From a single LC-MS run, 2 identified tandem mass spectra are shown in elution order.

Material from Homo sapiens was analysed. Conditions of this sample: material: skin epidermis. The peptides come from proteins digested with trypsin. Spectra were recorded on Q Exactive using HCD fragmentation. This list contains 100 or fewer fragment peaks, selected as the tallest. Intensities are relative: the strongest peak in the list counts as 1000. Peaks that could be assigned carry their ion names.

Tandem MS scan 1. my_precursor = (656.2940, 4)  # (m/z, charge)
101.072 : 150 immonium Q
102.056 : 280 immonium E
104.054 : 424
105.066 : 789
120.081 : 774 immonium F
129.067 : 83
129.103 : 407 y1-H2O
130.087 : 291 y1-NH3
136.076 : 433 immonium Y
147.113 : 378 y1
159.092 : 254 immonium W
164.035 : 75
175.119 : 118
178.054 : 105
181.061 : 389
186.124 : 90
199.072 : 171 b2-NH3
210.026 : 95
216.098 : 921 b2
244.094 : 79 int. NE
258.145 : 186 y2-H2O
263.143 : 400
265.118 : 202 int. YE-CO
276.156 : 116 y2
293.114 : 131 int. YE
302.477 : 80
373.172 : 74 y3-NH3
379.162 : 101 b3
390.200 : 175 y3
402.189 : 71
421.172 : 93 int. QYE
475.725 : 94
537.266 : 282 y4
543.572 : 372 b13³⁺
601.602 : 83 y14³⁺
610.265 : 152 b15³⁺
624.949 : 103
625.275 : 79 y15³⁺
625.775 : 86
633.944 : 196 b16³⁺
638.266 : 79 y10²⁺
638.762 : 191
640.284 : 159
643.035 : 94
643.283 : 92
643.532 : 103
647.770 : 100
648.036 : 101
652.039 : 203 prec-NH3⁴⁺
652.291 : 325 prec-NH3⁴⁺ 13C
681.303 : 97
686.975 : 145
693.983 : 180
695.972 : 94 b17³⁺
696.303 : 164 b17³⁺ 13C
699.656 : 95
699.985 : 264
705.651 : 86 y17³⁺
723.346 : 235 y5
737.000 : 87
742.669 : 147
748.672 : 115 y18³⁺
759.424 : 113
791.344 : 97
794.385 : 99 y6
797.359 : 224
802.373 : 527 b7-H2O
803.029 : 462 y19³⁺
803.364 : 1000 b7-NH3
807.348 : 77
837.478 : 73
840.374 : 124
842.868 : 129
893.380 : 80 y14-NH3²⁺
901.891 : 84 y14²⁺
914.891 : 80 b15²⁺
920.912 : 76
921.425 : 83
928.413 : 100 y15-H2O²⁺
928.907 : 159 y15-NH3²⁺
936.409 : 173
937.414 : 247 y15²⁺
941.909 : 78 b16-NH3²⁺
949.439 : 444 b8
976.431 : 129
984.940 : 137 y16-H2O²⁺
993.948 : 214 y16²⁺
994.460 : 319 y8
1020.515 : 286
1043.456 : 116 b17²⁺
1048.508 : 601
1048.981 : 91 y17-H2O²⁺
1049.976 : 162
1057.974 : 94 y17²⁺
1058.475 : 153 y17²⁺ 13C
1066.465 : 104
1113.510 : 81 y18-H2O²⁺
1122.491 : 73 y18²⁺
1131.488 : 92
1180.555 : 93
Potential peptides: {"SQYEQLAEQNRKDAEAWFNEK, carrying a calcium ion in place of two protons (+37.947 Da) at an undetermined site": 0.90}

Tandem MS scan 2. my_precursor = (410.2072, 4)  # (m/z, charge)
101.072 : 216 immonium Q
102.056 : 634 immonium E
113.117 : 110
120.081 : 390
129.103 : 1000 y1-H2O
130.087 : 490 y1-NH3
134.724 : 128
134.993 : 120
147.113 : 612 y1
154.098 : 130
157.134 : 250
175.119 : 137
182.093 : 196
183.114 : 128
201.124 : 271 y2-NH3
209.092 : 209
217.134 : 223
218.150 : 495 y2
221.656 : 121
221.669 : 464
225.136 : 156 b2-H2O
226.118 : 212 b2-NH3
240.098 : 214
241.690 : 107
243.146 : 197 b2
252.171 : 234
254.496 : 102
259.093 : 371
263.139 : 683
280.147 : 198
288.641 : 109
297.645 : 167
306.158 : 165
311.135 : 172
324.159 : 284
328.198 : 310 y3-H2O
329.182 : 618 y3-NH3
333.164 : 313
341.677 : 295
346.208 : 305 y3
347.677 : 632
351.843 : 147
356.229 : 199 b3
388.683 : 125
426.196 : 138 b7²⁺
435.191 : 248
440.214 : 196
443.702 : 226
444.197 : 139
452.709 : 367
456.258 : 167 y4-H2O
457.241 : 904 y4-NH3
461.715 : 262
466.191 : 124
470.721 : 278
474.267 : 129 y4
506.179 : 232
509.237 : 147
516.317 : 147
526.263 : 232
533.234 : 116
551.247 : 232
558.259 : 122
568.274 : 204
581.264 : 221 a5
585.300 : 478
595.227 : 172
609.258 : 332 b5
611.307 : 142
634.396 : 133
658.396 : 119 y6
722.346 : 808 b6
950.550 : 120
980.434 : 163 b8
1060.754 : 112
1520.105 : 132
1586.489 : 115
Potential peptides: {"NKLNDLEEALQQAK + an aluminium ion in place of three protons (+23.958 Da) (site open)": 0.90}